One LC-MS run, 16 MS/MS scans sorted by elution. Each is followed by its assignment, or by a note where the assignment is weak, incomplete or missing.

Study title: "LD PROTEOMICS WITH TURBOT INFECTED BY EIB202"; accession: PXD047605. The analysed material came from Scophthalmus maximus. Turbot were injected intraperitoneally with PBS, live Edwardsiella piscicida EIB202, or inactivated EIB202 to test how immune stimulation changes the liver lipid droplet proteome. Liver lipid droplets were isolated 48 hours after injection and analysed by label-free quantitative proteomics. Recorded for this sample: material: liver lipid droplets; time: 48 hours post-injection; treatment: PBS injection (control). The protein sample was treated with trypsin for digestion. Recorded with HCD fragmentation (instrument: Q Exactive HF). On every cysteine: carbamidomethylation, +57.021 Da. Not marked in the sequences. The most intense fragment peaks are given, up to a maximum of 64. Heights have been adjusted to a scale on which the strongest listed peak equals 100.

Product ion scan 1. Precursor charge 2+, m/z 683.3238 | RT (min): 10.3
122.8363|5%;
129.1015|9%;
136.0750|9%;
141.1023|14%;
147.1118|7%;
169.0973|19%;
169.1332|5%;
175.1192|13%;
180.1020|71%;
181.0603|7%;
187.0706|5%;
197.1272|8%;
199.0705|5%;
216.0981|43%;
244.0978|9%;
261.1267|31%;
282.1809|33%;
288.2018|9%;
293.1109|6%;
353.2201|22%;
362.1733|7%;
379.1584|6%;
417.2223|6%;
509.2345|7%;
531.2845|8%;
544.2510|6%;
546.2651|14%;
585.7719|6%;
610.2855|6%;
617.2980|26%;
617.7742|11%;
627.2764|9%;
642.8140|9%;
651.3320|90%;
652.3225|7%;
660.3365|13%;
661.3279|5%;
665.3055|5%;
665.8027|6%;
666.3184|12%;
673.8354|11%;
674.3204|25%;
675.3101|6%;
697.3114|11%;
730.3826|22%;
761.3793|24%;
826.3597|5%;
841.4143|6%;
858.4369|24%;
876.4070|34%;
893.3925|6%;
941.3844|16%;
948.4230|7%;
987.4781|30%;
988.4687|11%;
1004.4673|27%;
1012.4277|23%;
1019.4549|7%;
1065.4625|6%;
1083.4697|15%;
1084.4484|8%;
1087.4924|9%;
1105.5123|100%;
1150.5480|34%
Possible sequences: unknown

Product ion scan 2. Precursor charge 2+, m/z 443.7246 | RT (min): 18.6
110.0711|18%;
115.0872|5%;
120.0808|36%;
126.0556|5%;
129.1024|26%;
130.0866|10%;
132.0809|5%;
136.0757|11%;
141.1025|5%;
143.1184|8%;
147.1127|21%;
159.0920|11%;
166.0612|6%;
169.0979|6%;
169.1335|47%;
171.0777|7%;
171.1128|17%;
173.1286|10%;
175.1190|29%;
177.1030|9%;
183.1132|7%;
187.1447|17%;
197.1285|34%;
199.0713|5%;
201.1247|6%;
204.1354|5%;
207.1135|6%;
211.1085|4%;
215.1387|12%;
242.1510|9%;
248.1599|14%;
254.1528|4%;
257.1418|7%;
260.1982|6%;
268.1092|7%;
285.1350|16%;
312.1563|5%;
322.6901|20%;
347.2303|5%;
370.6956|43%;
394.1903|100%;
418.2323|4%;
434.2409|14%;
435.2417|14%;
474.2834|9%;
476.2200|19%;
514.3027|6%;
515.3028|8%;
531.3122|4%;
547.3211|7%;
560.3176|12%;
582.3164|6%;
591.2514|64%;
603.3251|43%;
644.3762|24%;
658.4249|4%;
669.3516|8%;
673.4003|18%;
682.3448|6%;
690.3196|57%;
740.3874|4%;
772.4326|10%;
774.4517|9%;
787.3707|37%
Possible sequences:
1. VPVDWDR | good
Interpreted peaks: y1 175.1190; y3 476.2200; y4 591.2514; y5 690.3196; y6 787.3707; y6^2 394.1903; b2 197.1285; a2 169.1335; internal PVD 312.1563; imm. W 159.0920

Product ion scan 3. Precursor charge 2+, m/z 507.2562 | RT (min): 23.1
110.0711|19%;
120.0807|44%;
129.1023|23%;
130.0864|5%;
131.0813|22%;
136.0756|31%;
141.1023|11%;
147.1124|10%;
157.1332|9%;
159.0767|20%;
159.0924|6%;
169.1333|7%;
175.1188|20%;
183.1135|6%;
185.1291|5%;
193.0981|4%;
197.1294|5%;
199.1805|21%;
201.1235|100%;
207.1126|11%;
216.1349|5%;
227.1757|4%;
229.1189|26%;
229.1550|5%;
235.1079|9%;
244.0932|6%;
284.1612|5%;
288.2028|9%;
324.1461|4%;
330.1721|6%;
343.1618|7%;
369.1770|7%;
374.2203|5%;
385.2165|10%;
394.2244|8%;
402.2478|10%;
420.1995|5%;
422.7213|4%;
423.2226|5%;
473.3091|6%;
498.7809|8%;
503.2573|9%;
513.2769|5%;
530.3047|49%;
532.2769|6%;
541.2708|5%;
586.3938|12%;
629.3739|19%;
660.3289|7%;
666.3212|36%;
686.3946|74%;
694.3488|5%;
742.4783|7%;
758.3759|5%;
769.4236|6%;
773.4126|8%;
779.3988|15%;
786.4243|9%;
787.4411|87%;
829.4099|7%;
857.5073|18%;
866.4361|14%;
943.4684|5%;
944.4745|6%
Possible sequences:
1. FSIYEAQR | good
Interpreted peaks: y1 175.1188; y4 503.2573; y5 666.3212; y6 779.3988; y7 866.4361; b2 235.1079; a2 207.1126; imm. F 120.0807; imm. Y 136.0756

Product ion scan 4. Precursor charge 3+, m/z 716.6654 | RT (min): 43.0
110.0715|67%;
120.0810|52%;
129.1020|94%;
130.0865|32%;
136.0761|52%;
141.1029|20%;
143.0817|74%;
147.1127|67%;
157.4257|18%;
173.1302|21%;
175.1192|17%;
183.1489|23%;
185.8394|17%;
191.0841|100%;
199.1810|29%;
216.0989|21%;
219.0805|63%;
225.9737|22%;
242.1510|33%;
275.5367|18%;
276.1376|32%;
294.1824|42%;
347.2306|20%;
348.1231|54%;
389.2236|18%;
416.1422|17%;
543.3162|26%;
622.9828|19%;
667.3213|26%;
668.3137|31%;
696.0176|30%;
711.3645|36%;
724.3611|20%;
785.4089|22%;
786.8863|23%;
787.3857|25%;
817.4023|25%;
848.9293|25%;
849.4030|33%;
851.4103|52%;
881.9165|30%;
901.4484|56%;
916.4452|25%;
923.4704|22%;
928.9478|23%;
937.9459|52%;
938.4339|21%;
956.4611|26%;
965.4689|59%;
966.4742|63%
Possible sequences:
1. SMEVEIEDLHVQM[Oxidation]EDISK | good
Interpreted peaks: y1 147.1127; y3 347.2306; y8 965.4689; y13^2 786.8863; y14^2 851.4103; b2 219.0805; b3 348.1231; y1-H2O 129.1020; y1-NH3 130.0865; y16-H2O^2 956.4611; a2 191.0841; imm. H 110.0715; y13^2 iso1 787.3857; y8 iso1 966.4742

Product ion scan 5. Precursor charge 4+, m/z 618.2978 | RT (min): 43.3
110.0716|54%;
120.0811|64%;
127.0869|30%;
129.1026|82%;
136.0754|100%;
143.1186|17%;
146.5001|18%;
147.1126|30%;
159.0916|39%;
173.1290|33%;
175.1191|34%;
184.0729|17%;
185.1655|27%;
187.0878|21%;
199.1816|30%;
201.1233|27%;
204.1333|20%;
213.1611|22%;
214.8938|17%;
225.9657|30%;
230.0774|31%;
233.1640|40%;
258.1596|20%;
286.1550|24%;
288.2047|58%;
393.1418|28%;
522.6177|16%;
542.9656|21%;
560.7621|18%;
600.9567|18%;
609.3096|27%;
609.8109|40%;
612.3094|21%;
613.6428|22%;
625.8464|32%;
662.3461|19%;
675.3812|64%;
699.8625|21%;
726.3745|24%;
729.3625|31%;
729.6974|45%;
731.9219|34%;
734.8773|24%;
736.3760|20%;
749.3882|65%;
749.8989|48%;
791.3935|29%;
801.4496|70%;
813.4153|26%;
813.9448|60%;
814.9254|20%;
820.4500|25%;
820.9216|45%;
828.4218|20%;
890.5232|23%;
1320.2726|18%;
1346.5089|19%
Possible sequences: no peptide assigned

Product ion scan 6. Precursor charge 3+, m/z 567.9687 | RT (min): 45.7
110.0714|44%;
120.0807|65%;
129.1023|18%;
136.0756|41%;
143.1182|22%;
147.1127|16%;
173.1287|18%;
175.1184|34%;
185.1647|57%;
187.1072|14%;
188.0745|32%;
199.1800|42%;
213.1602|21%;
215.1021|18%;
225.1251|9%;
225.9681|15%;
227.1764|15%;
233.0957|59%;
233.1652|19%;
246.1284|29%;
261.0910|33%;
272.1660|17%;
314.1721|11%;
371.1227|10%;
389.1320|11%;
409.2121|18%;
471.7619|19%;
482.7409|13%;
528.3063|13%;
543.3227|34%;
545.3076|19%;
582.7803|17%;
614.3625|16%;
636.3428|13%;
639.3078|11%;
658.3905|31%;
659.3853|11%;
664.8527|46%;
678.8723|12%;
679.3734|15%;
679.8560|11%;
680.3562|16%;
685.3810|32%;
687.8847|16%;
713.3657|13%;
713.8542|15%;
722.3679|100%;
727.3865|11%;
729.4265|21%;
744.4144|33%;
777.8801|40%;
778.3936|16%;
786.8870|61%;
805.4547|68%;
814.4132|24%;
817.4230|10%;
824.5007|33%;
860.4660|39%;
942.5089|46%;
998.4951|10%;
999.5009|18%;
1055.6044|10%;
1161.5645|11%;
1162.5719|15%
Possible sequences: no reliable match

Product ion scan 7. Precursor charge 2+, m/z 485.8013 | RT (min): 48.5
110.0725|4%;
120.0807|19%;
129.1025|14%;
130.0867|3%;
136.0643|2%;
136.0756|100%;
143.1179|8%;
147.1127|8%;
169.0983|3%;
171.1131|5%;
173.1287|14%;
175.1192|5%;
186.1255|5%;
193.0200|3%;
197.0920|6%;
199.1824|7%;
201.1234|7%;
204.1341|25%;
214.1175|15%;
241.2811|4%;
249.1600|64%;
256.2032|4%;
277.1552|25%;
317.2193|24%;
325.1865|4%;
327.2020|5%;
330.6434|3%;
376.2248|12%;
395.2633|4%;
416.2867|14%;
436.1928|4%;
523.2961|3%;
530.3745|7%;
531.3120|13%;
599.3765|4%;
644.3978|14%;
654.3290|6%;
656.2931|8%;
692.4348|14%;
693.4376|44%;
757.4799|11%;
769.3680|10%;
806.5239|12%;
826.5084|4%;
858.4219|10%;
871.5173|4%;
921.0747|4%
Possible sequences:
1. VGGLGARGKR | tentative
Interpreted peaks: y1 175.1192; y6 644.3978; y7 757.4799; y9 871.5173; b3 214.1175; b4 327.2020; a2 129.1025; a3 186.1255

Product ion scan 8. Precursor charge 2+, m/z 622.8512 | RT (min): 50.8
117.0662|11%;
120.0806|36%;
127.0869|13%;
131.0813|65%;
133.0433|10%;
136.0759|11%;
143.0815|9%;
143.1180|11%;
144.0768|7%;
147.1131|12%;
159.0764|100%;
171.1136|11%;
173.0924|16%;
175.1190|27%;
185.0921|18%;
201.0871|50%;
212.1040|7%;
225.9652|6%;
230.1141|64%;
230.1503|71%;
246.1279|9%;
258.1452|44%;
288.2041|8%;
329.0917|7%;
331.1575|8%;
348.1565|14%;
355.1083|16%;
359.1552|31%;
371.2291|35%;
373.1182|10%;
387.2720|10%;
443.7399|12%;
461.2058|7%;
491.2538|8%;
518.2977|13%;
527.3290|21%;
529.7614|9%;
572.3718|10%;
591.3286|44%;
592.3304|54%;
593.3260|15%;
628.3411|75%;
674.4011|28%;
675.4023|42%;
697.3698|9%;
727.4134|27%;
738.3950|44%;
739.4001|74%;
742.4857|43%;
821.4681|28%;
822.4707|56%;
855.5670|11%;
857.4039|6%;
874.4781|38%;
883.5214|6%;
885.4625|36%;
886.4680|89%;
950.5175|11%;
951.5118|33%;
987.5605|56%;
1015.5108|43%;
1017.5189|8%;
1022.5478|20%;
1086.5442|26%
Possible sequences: none found

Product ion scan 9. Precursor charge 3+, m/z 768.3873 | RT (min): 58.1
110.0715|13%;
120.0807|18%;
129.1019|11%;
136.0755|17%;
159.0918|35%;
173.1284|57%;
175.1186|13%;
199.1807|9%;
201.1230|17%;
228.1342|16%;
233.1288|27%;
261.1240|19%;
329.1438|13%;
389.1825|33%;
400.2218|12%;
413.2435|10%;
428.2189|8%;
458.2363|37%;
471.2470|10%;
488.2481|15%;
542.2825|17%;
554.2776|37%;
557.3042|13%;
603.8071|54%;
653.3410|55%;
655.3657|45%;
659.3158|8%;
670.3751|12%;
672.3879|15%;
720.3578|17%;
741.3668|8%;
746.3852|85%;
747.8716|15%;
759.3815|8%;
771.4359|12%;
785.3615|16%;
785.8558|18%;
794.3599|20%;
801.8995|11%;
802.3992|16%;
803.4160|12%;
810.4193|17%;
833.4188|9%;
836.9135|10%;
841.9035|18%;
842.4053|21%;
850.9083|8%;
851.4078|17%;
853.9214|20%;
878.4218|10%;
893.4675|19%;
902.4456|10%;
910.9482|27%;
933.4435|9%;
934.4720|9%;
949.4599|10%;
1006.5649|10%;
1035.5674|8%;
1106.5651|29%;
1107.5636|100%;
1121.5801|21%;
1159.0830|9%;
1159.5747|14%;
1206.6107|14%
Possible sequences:
1. ILDSVGCCIVGQTETLVPADR | fair
Interpreted peaks: y1 175.1186; y4 458.2363; y5 557.3042; y7 771.4359; y15-H2O^2 850.9083; y15-NH3^2 851.4078; a2 199.1807

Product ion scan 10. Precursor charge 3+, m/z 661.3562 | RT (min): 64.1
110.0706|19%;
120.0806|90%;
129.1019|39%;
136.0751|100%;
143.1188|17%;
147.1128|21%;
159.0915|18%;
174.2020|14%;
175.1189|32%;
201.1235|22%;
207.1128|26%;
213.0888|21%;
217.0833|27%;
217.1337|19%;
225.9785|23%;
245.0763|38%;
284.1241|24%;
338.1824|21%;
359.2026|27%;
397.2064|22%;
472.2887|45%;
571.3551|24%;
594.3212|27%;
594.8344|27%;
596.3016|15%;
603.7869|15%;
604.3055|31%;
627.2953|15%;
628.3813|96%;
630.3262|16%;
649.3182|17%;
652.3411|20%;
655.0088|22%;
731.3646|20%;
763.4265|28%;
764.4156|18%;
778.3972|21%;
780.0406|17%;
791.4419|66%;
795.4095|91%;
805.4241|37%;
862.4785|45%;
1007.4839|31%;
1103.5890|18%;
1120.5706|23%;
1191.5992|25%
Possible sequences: unidentified

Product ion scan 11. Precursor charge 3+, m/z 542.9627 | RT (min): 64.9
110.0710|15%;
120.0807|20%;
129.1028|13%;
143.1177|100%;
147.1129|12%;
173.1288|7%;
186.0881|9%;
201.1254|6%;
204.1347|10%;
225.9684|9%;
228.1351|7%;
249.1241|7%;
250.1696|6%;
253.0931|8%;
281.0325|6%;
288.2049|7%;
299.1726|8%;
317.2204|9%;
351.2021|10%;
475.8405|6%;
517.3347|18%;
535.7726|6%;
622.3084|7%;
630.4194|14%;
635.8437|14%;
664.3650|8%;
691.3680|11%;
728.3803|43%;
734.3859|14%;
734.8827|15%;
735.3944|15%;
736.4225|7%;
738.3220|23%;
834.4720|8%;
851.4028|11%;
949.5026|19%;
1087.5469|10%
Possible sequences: none found

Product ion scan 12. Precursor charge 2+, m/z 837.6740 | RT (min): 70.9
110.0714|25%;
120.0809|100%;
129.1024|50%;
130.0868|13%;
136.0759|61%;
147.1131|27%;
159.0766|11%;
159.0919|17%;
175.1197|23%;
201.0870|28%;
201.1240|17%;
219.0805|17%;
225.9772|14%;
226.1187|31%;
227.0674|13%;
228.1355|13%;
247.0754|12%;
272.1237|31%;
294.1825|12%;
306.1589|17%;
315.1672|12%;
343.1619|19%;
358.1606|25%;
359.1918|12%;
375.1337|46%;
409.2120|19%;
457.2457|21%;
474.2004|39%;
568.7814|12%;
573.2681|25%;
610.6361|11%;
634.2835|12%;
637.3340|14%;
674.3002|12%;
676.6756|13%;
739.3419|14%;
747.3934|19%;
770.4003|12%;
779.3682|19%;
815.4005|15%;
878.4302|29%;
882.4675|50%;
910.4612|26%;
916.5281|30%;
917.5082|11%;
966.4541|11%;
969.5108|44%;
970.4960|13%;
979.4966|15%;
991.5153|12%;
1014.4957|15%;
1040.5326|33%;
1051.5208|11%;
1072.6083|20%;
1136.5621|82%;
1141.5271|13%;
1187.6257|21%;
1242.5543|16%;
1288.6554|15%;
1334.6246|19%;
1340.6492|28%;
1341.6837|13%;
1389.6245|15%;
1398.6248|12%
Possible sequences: unidentified

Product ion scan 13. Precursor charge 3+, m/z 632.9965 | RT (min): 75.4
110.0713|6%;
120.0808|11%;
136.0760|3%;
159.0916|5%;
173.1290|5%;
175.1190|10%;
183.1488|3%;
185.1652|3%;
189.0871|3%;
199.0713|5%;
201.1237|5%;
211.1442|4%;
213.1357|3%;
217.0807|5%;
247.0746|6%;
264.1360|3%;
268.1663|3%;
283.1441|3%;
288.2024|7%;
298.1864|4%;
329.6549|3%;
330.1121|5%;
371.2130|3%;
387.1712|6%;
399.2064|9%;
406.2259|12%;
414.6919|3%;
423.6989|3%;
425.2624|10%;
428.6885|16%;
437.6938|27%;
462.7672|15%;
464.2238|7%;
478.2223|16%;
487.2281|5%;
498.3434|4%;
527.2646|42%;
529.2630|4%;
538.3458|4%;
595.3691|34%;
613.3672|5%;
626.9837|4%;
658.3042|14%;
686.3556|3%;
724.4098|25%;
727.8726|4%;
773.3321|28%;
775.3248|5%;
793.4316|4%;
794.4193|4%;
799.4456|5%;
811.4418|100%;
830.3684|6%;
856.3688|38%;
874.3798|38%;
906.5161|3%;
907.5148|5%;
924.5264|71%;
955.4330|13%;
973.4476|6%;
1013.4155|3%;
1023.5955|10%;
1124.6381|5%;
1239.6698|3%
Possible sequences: no peptide assigned

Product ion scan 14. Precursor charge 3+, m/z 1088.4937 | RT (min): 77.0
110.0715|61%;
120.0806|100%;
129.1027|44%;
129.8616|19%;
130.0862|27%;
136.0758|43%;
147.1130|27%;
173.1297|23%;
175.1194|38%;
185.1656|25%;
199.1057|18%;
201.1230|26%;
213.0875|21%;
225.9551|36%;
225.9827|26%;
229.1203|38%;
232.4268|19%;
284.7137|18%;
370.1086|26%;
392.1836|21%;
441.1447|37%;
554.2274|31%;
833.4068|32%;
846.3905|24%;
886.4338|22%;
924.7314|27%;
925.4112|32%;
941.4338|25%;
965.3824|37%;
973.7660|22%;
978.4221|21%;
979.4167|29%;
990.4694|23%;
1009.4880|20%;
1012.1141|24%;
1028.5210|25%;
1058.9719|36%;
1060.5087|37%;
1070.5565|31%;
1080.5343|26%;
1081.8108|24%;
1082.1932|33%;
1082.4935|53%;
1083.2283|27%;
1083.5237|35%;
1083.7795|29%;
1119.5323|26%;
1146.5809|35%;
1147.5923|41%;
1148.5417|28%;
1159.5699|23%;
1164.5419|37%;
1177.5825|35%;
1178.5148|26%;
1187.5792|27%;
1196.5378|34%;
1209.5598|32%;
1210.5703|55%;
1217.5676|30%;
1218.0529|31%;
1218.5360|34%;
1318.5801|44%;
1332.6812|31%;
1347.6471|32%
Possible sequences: no reliable match

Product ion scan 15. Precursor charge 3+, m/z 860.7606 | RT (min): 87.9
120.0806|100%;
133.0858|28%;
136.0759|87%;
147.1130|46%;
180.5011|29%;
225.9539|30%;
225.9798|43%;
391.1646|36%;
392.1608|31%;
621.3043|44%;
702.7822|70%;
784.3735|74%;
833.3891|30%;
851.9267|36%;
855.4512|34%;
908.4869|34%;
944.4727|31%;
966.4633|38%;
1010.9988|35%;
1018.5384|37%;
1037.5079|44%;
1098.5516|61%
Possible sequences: no confident match

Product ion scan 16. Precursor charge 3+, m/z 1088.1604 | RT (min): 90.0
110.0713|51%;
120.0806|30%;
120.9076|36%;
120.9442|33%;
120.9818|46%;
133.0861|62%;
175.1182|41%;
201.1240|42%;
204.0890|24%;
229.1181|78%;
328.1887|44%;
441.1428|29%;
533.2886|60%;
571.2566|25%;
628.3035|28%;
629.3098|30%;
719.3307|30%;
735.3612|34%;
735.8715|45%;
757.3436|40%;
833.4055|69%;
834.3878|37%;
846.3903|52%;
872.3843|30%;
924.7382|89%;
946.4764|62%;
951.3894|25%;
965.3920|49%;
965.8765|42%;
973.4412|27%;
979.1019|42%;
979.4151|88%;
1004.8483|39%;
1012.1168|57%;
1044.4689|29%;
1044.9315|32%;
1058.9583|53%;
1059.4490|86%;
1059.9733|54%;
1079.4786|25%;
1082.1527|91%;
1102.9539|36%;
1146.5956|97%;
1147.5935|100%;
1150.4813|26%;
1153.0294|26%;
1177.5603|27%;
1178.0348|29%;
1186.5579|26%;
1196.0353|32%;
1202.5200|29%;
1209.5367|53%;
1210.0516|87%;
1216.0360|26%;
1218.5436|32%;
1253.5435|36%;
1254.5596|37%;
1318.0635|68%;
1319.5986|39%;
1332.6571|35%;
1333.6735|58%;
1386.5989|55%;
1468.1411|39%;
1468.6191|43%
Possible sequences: not identified
Part of the spectrum fits: VEVYHEDSWGTVCDDHWSIINADVVCR (3+), giving y1 175.1182; b2 229.1181; b3 328.1887; y4 533.2886; b7 872.3843; y8 946.4764; y10 1146.5956